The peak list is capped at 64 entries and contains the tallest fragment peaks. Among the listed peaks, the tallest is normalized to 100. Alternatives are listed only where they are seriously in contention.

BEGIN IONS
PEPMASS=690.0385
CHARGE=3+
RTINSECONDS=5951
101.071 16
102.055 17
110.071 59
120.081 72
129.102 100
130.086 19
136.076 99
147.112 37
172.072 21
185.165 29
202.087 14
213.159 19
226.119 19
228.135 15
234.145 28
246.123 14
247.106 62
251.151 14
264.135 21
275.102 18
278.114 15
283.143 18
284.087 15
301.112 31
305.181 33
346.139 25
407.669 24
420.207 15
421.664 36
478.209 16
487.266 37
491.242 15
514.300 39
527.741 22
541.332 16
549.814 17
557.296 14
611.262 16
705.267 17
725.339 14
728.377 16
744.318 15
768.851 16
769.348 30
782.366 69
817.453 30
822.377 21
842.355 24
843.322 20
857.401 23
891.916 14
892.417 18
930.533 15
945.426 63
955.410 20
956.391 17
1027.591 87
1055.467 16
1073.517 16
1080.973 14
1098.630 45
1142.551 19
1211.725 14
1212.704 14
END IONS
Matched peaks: 102.06 = Imm-E, 129.10 = y1-H2O+, 130.09 = y1-NH3+, 147.11 = y1+, 172.07 = b2+, 284.09 = b3-NH3+, 301.11 = b3+, 487.27 = y4+, 514.30 = y9++, 541.33 = internal PITTK, 549.81 = y10++, 744.32 = b7+, 817.45 = y7+, 857.40 = b8+, 930.53 = y8+, 1027.59 = y9+, 1098.63 = y10+, 1211.73 = y11+
Peptide candidates:
- NGETDLNLLAPITTKPWGK: 0.99
Elemental formula: C93H150N24O29; Monoisotopic mass: 2067.1001 Da; Mass error: -3.1 ppm; Source protein: Adenylyl-sulfate reductase subunit beta (aprB, A0A9E4N5I5); Order taken from the database: N1-G2, T4-N7, T13-K15, P16-G18

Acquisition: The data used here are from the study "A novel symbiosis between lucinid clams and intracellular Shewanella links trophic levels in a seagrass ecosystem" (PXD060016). The sample: organism: Loripes orbiculatus with symbionts (Candidatus Thiodiazotropha taylori, Shewanella sp.); material: gill tissue; setting: intertidal seagrass sediment. The protease here was trypsin. Fragment spectra were generated by HCD and measured on Q Exactive HF.